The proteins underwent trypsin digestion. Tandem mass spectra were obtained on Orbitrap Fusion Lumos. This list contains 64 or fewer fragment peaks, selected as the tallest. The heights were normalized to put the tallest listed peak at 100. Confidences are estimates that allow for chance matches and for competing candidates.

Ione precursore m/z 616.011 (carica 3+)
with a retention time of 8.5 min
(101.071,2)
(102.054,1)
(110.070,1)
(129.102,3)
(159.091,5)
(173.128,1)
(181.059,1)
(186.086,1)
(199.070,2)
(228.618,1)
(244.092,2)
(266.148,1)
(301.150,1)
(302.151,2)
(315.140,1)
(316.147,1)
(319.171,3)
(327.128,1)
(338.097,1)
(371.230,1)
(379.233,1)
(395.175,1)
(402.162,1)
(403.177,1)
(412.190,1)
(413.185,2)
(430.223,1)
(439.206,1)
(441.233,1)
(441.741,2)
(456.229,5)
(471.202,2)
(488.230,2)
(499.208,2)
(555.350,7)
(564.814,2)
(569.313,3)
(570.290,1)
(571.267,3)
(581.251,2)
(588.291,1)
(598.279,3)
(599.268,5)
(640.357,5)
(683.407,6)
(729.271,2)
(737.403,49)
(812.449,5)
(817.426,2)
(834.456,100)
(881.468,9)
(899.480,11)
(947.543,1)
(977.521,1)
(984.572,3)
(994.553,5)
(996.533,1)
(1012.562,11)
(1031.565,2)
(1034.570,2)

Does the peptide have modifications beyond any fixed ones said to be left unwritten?
No.

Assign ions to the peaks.
imm(Q)	101.071
imm(E)	102.054
imm(H)	110.070
y_4++	228.618
int(PPA)	266.148
y_3	319.171
b_3	371.230
int(LPPA)	379.233
y_4-NH3	439.206
b_8-H2O++	441.233
y_4	456.229
b_5	555.350
y_5	569.313
y_6	640.357
b_6	683.407
y_7	737.403
b_7	812.449
y_8-NH3	817.426
y_8	834.456
b_8-H2O	881.468
b_8	899.480
y_9	947.543
a_9	984.572
b_9-H2O	994.553
b_9	1012.562
y_10	1034.570

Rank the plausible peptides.
KLEALQESLPPALHGSR
Est. probability: 99%

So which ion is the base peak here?
m/z 834.456, ion y_8, the last 8 residues (PPALHGSR), charge 1+.

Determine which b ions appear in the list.
b3, b5, b6, b7, b8 and b9.

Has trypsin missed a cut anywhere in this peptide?
1 found, after K1.

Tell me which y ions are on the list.
y3, y4, y5, y6, y7, y8, y9 and y10.